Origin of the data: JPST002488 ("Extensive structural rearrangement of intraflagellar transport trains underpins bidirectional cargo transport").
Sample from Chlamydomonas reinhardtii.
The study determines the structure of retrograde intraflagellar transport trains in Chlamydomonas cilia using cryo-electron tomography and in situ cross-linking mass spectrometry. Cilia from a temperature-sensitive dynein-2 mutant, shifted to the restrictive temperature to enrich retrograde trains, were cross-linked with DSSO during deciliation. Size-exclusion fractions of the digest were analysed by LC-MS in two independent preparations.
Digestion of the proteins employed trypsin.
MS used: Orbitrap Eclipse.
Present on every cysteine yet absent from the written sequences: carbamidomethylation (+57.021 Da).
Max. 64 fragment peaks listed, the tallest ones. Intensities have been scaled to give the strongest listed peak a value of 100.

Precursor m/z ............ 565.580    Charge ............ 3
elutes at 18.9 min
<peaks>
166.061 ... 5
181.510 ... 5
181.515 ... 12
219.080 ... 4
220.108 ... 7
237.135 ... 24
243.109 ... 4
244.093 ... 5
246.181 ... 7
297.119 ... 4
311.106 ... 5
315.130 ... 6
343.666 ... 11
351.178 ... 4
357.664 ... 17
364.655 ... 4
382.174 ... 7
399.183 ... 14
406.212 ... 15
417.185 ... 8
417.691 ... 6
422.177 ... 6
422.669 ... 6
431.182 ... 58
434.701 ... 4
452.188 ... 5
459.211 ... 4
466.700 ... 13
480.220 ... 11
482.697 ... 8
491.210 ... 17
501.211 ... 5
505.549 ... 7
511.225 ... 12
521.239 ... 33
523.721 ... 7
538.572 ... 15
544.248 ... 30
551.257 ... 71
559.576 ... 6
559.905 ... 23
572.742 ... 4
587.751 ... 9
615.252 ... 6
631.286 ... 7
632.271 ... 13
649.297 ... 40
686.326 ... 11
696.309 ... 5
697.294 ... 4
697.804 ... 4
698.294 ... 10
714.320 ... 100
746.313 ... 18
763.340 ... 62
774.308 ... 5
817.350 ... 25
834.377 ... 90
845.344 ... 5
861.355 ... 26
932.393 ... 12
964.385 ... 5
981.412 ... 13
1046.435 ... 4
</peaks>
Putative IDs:
1) VHNEAYM[Oxidation]ANQDCVK: 0.99
Modified residues: oxidation on M7; Chemical formula: C69H107N21O25S2; Monoisotopic mass: 1693.7188 Da; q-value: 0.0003; Organism: Chlamydomonas reinhardtii
What each peak is: 714.320 b6, 834.377 y7, 551.257 b5, 763.340 y6, 431.182 b7++, 649.297 y5, 521.239 y4, 544.248 p-CH4SO+++, 861.355 b7, 817.350 y7-NH3, 237.135 b2, 559.905 p-NH3+++, 746.313 y6-NH3, 491.210 y8++, 357.664 b6++, 406.212 y3, 632.271 y5-NH3, 981.412 y8, 466.700 b8++, 932.393 b8, 480.220 b4, 686.326 a6, 587.751 b10++, 482.697 y8-NH3++, 523.721 b9++, 382.174 y6++, 631.286 y5-H2O, 246.181 y2, 315.130 int(NEA), 422.177 b7-H2O++, 417.691 y7++, 559.576 p-H2O+++, 422.669 b7-NH3++, 452.188 int(HNEA), 964.385 y8-NH3, 696.309 b6-H2O, 244.093 int(NE), 311.106 int(YM[Oxidation]), 459.211 y8-CH4SO++, 1046.435 b9, 572.742 y9++, 219.080 int(M[Oxidation]A), 243.109 int(NQ), 351.178 b3, 297.119 int(NEA-H2O), 697.294 b6-NH3